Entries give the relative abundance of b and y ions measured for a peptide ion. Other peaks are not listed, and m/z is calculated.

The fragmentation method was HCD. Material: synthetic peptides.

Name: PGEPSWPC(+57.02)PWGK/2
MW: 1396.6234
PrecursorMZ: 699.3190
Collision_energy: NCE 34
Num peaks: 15
147.113 27 y1+
155.081 72 b2+
204.134 20 y2+
284.124 71 b3+
381.177 5 b4+
390.214 7 y3+
487.266 69 y4+
557.761 12 y9++
647.297 14 y5+
654.288 11 b6+
744.350 100 y6+
930.429 28 y7+
1017.461 11 y8+
1114.514 54 y9+
1300.578 11 y11+

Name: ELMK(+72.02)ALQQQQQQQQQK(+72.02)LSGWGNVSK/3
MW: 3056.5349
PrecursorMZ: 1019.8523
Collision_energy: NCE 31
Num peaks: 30
147.113 68 y1+
234.145 98 y2+
243.134 25 b2+
323.167 10 b5++
333.213 25 y3+
374.193 7 y7++
504.278 70 y5+
574.291 34 b4+
645.328 13 b5+
690.357 19 y6+
747.378 39 y7+
766.397 4 y13++
827.914 6 b13++
830.426 11 y14++
834.410 100 y8+
886.470 36 b7+
894.455 24 y15++
947.495 53 y9+
958.485 62 y16++
1014.529 35 b8+
1056.031 5 b16++
1147.611 37 y10+
1184.600 5 b19++
1242.633 4 y21++
1275.669 35 y11+
1342.691 4 y22++
1403.728 14 y12+
1412.706 3 b23++
1526.763 4 b12+
1531.786 11 y13+

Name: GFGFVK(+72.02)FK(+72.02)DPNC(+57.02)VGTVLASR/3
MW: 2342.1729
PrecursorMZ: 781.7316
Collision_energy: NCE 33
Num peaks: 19
175.119 37 y1+
205.097 7 b2+
262.119 10 b3+
262.151 5 y2+
333.188 11 y3+
409.187 7 b4+
446.272 19 y4+
481.758 1 y9++
508.255 7 b5+
545.341 11 y5+
646.388 11 y6+
691.343 2 b11++
703.410 100 y7+
708.372 12 b6+
802.478 29 y8+
855.440 5 b7+
1055.556 6 b8+
1170.583 9 b9+
1381.679 2 b11+

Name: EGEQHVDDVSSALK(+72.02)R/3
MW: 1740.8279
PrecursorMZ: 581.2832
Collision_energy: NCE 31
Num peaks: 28
175.119 24 y1+
187.071 2 b2+
244.663 7 y3++
280.182 5 y4++
323.698 3 y5++
375.235 15 y2+
398.167 1 b7++
455.680 5 b8++
488.319 33 y3+
505.215 2 b9++
531.775 3 y9++
548.731 3 b10++
559.356 36 y4+
581.309 100 y10++
646.388 54 y5+
649.839 1 y11++
680.300 5 b6+
733.420 61 y6+
778.389 1 y13++
795.327 2 b7+
806.900 4 y14++
910.354 22 b8+
947.516 1 y8+
1009.422 6 b9+
1062.543 3 y9+
1096.454 1 b10+
1161.611 1 y10+
1254.523 1 b12+

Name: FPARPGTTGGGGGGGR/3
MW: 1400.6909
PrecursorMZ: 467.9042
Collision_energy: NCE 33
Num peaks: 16
175.119 39 y1+
202.106 5 y5++
230.617 6 y6++
289.162 8 y3+
346.183 19 y4+
403.205 22 y5+
460.226 20 y6+
517.248 23 y7+
543.774 9 y13++
557.275 5 b13++
574.269 33 y8+
579.292 55 y14++
627.819 100 y15++
675.317 5 y9+
833.386 5 y11+
930.439 21 y12+

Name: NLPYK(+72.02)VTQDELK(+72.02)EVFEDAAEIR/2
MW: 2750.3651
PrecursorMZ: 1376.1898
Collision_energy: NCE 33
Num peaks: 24
175.119 35 y1+
228.134 16 b2+
288.203 53 y2+
325.187 32 b3+
417.246 16 y3+
488.250 5 b4+
488.283 16 y4+
559.320 100 y5+
674.347 42 y6+
688.366 20 b5+
787.435 16 b6+
803.389 27 y7+
888.483 5 b7+
950.458 82 y8+
1032.510 2 y17++
1049.526 44 y9+
1178.569 53 y10+
1260.611 3 b10+
1378.685 39 y11+
1491.769 20 y12+
1620.812 19 y13+
1735.839 22 y14+
1863.897 8 y15+
1964.945 23 y16+

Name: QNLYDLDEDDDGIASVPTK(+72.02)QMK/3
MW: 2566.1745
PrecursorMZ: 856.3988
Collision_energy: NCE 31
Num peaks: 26
136.075 20 Imm-Y
147.113 15 y1+
243.109 17 b2+
278.153 2 y2+
356.193 10 b3+
402.718 13 y6++
406.212 6 y3+
519.256 5 b4+
606.328 8 y4+
616.339 2 y11++
634.283 4 b5+
707.376 6 y5+
747.367 23 b6+
788.880 1 y14++
804.428 100 y6+
862.394 5 b7+
903.497 6 y7+
967.457 2 y17++
990.529 19 y8+
991.437 2 b8+
1061.566 16 y9+
1106.464 1 b9+
1145.521 1 b20++
1174.650 1 y10+
1346.698 2 y12+
1393.539 14 b12+